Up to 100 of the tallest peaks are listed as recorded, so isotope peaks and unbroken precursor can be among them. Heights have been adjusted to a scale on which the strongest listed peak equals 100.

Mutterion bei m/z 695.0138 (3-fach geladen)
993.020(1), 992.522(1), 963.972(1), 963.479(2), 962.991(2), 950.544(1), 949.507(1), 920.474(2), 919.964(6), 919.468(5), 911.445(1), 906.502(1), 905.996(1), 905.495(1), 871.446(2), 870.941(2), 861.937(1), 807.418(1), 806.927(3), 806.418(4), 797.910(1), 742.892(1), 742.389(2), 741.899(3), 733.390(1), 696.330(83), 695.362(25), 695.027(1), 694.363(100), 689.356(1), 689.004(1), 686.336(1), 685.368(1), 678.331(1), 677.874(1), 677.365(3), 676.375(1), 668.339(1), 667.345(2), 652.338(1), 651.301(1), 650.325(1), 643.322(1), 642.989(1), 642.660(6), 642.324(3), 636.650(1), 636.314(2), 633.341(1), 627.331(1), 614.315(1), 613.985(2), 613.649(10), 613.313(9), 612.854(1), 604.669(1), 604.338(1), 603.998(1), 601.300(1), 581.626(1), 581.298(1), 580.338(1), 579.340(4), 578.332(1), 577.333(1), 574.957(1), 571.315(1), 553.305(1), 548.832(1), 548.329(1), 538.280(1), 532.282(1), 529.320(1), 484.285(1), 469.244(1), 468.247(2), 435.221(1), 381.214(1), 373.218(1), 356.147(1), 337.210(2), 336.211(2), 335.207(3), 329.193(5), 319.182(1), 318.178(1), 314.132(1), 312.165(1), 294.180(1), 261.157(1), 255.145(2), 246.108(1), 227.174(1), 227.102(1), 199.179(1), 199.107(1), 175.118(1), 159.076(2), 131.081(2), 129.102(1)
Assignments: 175.12 [y1 +R], 373.22 [y3 +PT], 529.32 [y4 +R], 484.29 [y8++], 548.33 [y9++ +K], 612.85 [y10++ +E], 741.90 [y12++ +EQ[+0.9840]], 806.42 [y13++ +E], 870.94 [y14++ +E], 919.47 [y15++ +P], 613.31 [y15+++], 962.99 [y16++ +S], 642.32 [y16+++], 159.08 [b2 +SA], 246.11 [b3 +S], 950.54 [y8-NH3], 733.39 [y12-NH3++], 797.91 [y13-NH3++], 861.94 [y14-H2O++], 131.08 [a2], 689.00 [precursor-H2O+++], 314.13 [internal-SPE], 356.15 [internal-PEE], 548.83 [y9++ iso1], 613.65 [y15+++ iso1], 613.99 [y15+++ iso2], 614.32 [y15+++ iso3], 642.66 [y16+++ iso1], 642.99 [y16+++ iso2], 643.32 [y16+++ iso3], 871.45 [y14++ iso1], 919.96 [y15++ iso1], 920.47 [y15++ iso2]
Top candidate: SASPEEEQ[+0.9840]EKPILDRPTR, 99%
Modifications: deamidation on Q8
Chemical formula: C87H143N25O34
Precursor error: -1.6 ppm
Matched intensity: 22%
Bonds covered: 11 of 17
From protein: SUZ RNA-binding domain-containing (SZRD1, Q7Z422)
Order not fixed by the main ion series: S1-A2, E7-Q8, P11-D14, P16-T17

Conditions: Biological source: Homo sapiens. Fragmentation by HCD.